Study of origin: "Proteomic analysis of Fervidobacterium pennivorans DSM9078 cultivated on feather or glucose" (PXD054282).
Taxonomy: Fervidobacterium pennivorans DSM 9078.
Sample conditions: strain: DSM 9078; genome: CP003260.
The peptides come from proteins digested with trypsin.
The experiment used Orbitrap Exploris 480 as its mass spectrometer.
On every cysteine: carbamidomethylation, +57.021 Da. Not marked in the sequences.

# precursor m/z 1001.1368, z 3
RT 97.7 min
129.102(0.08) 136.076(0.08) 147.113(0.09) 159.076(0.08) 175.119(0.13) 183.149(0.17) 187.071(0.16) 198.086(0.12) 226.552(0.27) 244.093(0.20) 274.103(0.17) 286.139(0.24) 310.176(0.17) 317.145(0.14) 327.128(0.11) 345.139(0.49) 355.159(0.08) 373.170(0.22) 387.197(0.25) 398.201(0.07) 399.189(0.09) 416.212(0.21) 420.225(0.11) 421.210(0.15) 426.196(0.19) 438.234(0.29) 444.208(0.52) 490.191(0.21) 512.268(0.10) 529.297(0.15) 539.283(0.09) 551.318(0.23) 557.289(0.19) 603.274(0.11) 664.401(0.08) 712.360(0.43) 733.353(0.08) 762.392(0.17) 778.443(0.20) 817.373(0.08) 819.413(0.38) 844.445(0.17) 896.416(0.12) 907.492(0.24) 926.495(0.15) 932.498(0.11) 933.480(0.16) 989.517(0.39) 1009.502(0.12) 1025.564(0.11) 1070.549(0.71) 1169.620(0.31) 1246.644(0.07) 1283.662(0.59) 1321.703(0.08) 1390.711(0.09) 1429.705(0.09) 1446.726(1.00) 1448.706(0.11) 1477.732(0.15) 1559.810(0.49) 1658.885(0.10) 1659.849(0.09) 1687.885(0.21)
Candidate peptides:
1. DQYTIPENWSNMSNPAQVTIPIDPDR | fairly confident
PTMs: none | Precursor error: -1.3 ppm | Explained intensity: 13% | Bond coverage: 7 of 25 | Organism: Fervidobacterium pennivorans | Precursor neutral mass: 3000.389 Da | Order taken from the database: D1-Q2, Y3-N14, P15-Q17, T19-I20, P21-D23, P24-D25
Matched peaks:
129.102(0.08) [unassigned] 136.076(0.08) [imm Y] 147.113(0.09) [unassigned] 159.076(0.08) [unassigned] 175.119(0.13) [y1] 183.149(0.17) [unassigned] 187.071(0.16) [unassigned] 198.086(0.12) [unassigned] 226.552(0.27) [unassigned] 244.093(0.20) [b2] 274.103(0.17) [unassigned] 286.139(0.24) [unassigned] 310.176(0.17) [unassigned] 317.145(0.14) [unassigned] 327.128(0.11) [unassigned] 345.139(0.49) [unassigned] 355.159(0.08) [unassigned] 373.170(0.22) [unassigned] 387.197(0.25) [y3] 398.201(0.07) [unassigned] 399.189(0.09) [unassigned] 416.212(0.21) [unassigned] 420.225(0.11) [unassigned] 421.210(0.15) [unassigned] 426.196(0.19) [unassigned] 438.234(0.29) [unassigned] 444.208(0.52) [unassigned] 490.191(0.21) [b4-H2O] 512.268(0.10) [unassigned] 529.297(0.15) [unassigned] 539.283(0.09) [unassigned] 551.318(0.23) [unassigned] 557.289(0.19) [unassigned] 603.274(0.11) [b5-H2O] 664.401(0.08) [unassigned] 712.360(0.43) [y6] 733.353(0.08) [unassigned] 762.392(0.17) [unassigned] 778.443(0.20) [unassigned] 817.373(0.08) [unassigned] 819.413(0.38) [unassigned] 844.445(0.17) [unassigned] 896.416(0.12) [unassigned] 907.492(0.24) [unassigned] 926.495(0.15) [y8] 932.498(0.11) [unassigned] 933.480(0.16) [unassigned] 989.517(0.39) [unassigned] 1009.502(0.12) [unassigned] 1025.564(0.11) [y9] 1070.549(0.71) [unassigned] 1169.620(0.31) [unassigned] 1246.644(0.07) [unassigned] 1283.662(0.59) [unassigned] 1321.703(0.08) [y12] 1390.711(0.09) [unassigned] 1429.705(0.09) [unassigned] 1446.726(1.00) [unassigned] 1448.706(0.11) [unassigned] 1477.732(0.15) [unassigned] 1559.810(0.49) [unassigned] 1658.885(0.10) [unassigned] 1659.849(0.09) [unassigned] 1687.885(0.21) [unassigned]